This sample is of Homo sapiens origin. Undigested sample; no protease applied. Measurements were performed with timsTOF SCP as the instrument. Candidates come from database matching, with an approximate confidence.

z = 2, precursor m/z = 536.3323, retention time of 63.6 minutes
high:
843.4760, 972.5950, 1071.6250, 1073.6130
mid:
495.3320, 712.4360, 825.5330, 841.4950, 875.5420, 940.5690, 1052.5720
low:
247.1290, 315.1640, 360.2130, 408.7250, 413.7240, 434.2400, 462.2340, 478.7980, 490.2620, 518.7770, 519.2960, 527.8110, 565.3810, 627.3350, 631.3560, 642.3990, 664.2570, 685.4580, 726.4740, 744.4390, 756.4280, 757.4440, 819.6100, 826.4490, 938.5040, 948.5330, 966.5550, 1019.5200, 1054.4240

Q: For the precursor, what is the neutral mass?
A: From (m/z − 1.00728) × 2 we get 1070.650 Da.

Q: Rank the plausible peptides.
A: VPIRVFLDL 99%

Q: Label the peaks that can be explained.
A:
247.1290 y2
360.2130 y3
875.5420 y7
972.5950 y8
565.3810 b5
712.4360 b6
825.5330 b7
940.5690 b8
744.4390 y6-H2O
527.8110 precursor-NH3^2
726.4740 PIRVFL internal

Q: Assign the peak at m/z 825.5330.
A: The signal at m/z 825.5330 is annotated b7: the first 7 residues (VPIRVFL), charge 1+.

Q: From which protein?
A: Protein arginine N-methyltransferase 9 (PRMT9, Q6P2P2), residues 734 to 742.